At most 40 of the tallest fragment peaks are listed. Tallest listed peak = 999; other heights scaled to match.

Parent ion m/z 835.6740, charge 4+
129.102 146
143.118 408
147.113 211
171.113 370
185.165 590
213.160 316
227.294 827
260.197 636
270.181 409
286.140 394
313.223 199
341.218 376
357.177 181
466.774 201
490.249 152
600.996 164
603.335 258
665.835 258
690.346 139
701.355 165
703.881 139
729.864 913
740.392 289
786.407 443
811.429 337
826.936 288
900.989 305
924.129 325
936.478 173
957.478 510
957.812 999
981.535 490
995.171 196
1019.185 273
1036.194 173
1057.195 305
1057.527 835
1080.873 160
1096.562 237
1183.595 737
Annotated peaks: 957.812 = y26^3 iso1 | 1057.527 = y29^3 iso1 | 957.478 = y26^3 | 143.118 = a2 | 286.140 = b3 | 171.113 = b2 | 900.989 = y16^2 | 1057.195 = y29^3 | 466.774 = y7^2 | 995.171 = y27^3 | 357.177 = b4 | 600.996 = y16^3 | 1080.873 = y30^3
ID: VADALTNAVAHVDDM(+15.99)PNALSALSDLHAHK(+58.01)LR (confidence 35%)
Observed mass: 3338.667 Da

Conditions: The sample was taken from Homo sapiens. Proteins were subjected to digestion with trypsin. The instrument in this experiment was Orbitrap Exploris 480; ions were fragmented by HCD.